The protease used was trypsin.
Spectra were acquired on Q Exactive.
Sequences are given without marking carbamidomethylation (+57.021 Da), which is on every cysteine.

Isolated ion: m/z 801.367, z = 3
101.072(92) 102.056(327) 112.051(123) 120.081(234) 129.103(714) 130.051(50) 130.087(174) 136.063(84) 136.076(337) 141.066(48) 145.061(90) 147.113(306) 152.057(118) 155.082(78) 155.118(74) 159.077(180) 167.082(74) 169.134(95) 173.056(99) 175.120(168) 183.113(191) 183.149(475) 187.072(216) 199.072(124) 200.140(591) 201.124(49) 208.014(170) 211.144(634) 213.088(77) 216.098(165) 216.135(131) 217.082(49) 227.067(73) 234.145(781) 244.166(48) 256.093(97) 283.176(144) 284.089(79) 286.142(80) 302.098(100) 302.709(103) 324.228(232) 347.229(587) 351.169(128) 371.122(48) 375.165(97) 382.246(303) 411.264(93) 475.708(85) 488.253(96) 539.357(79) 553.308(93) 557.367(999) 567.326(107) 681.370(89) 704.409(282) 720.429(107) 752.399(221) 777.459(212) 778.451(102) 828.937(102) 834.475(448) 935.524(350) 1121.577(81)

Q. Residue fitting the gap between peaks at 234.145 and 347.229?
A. Between the peaks lies a gap of 113.084, matching leucine or isoleucine (L/I), for which the residue mass is 113.084.

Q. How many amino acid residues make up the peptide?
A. 23 amino acid residues.

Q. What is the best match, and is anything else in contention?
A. KAT(ph)VGQNNGSEDGETGGYPIISK (95%)

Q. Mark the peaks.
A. immonium Q (101.072), immonium E (102.056), y1-18 (129.103), y1-17 (130.087), immonium Y (136.076), int TG-18 (141.066), int GS (145.061), y1 (147.113), int TG (159.077), int DG (173.056), b2-17 (183.113), int PI-28 (183.149), int GE (187.072), int SE-18 (199.072), b2 (200.140), int IS (201.124), int PI (211.144), int TGG (216.098), y2-18 (216.135), int SE (217.082), y2 (234.145), b3-98 (283.176), int EDG-18 (284.089), int EDG (302.098), int PII (324.228), y3 (347.229), int GGYP (375.165), b4-98 (382.246), int PIIS (411.264), b9(2+) (475.708), y5-18 (539.357), y5 (557.367), b6-98 (567.326), b7-98 (681.370), y6 (720.429), y7 (777.459), y8 (834.475), y9 (935.524), y11 (1121.577)

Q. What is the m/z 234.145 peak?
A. The peak at m/z 234.145 comes from y2, that is, the last 2 residues (SK), charge 1+.

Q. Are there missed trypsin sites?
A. Missed sites: 1, after K1.